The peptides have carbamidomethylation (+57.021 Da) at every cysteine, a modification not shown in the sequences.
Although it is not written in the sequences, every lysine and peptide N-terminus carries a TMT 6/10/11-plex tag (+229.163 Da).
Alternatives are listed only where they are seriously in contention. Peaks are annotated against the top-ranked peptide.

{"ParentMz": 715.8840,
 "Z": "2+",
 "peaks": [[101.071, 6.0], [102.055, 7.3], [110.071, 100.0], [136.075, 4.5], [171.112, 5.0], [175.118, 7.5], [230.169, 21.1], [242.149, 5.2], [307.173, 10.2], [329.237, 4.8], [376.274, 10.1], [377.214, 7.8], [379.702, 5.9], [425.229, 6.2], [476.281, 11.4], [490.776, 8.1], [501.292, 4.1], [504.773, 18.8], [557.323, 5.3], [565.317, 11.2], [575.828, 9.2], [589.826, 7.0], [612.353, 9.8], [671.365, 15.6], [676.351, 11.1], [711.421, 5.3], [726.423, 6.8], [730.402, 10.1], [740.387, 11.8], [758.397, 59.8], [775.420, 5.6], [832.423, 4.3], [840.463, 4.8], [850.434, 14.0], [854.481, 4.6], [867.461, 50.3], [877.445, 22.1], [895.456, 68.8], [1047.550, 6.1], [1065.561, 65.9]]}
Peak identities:
329.237	b1 +V
557.323	b3 +NN
671.365	b4 +N
758.397	b5 +S
895.456	b6 +H
504.773	b7²⁺ +L
1065.561	b8 +G
589.826	b9²⁺ +L
740.387	b5-H2O
877.445	b6-H2O
1047.550	b8-H2O
730.402	a5
867.461	a6
171.112	internal LG
242.149	internal GLA
110.071	Imm-H
136.075	Imm-Y
230.169	tag ion
Leading candidate: VNNNSHLGLAY
Match confidence: 99%
Could also be: none in contention
Modifications: only the fixed ones
Formula: C60[13C]4H100N17[15N]O19
Calculated mass: 1429.7517 Da
Precursor error: +1.2 ppm
Matched intensity: 74%
Backbone bonds with an ion: 8 of 10
Protein: Voltage-dependent anion-selective channel protein 2 (NEMVEDRAFT_v1g194326, A7SWS9)
Location: 238-248
Taxon: Nematostella vectensis
Order not fixed by the main ion series: A10-Y11

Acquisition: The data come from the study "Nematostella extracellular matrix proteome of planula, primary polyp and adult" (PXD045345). The sample derives from Nematostella vectensis. The sample: material: decellularized mesoglea (extracellular matrix). The protease used was trypsin. Instrument for these spectra: Q Exactive.